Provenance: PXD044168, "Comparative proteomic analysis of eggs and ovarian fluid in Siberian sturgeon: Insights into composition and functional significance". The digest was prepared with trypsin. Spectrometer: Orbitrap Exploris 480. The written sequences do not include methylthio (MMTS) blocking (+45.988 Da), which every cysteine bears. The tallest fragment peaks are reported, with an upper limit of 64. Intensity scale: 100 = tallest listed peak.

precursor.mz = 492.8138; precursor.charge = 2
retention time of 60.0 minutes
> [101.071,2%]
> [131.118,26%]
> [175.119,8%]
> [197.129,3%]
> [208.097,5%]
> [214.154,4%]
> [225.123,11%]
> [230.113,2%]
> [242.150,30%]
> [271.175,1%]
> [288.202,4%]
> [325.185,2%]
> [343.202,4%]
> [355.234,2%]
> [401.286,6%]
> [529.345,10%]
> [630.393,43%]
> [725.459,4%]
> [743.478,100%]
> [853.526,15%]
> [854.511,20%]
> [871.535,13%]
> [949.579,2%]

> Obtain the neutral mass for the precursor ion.
Using (m/z − 1.00728) × 2, the mass is 983.613 Da.

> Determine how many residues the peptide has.
8 amino acid residues.

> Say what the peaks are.
101.071 -> imm Q, 175.119 -> y1, 214.154 -> a2, 225.123 -> b2-NH3, 230.113 -> internal TQ, 242.150 -> b2, 271.175 -> y2-NH3, 288.202 -> y2, 355.234 -> b3, 401.286 -> y3, 529.345 -> y4, 630.393 -> y5, 725.459 -> y6-H2O, 743.478 -> y6, 853.526 -> y7-H2O, 854.511 -> y7-NH3, 871.535 -> y7

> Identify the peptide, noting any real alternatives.
LQLTQLLR
Estimated confidence: 99%
Not ruled out: none

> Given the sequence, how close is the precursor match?
The theoretical value, m/z 492.8137, yields a relative error of +0.3 ppm.

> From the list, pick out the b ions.
b2 and b3.